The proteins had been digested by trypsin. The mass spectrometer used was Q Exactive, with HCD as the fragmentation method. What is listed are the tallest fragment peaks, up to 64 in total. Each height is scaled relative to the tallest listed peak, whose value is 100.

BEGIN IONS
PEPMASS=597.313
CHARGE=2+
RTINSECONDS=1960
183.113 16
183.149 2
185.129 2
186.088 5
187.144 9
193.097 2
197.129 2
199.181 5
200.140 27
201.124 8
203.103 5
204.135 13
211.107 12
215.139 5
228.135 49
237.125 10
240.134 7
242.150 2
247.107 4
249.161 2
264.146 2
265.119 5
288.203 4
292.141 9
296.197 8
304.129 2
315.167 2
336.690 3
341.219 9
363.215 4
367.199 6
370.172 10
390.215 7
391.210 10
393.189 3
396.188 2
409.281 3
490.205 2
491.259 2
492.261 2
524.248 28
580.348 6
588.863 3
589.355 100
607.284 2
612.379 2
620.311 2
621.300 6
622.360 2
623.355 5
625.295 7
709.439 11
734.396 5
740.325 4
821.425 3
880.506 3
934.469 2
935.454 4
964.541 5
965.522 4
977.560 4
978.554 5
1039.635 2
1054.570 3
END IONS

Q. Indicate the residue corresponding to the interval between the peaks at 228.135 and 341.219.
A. They sit 113.084 apart, and that matches leucine or isoleucine (L/I) (residue mass 113.084).

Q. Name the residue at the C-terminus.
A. Aspartate [D].

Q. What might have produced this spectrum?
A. INIIDTPGHVD [confident, 99%]

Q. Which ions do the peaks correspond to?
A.
200.140: a2
211.107: b2-NH3
228.135: b2
292.141: int PGH
341.219: b3
370.172: y3
391.210: int PGHV
393.189: int TPGH
524.248: y5
607.284: y6-H2O
625.295: y6
740.325: y7

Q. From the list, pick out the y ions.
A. y3, y5, y6 and y7.

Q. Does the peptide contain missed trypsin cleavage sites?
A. No, none.